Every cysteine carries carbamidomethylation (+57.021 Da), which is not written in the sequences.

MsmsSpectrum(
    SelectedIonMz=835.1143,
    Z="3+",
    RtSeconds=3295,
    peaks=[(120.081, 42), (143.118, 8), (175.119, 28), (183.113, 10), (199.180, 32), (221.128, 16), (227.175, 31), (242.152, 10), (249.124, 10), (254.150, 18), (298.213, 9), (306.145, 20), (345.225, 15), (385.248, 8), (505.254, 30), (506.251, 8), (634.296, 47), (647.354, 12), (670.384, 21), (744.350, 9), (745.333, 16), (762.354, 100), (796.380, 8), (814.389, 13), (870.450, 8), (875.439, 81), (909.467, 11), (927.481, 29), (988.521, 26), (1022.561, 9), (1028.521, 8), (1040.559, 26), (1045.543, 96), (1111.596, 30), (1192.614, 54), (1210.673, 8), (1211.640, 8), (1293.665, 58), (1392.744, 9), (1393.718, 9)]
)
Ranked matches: {"LLASLQDEGLAVTFGLLQECGLR": "almost certain"}
Elemental formula: C110H183N29O35S
Theoretical neutral mass: 2502.3152 Da
Matched intensity: 88%
Bonds covered: 17 of 22
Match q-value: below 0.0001
Organism: Bos taurus
Residues whose order the peaks leave open: L5-E8, G21-L22
Peak assignments: 120.08 (imm F), 175.12 (y1), 199.18 (a2), 221.13 (internal TF-CO), 227.18 (b2), 242.15 (internal LQ), 249.12 (internal TF), 298.21 (b3), 306.15 (internal TFG), 345.23 (y3), 385.25 (b4), 505.25 (y4), 634.30 (y5), 744.35 (y6-H2O), 745.33 (y6-NH3), 762.35 (y6), 870.45 (b8), 875.44 (y7), 909.47 (b9-H2O), 927.48 (b9), 988.52 (y8), 1022.56 (b10-H2O), 1028.52 (y9-NH3), 1040.56 (b10), 1045.54 (y9), 1111.60 (b11), 1192.61 (y10), 1210.67 (b12), 1293.67 (y11), 1392.74 (y12)

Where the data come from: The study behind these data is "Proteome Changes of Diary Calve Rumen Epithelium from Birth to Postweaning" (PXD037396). Material from Bos taurus was analysed. Sample conditions: strain: Holstein; material: rumen epithelium. Digest: trypsin. The fragmentation method was HCD, and the measurements were made on Q Exactive HF.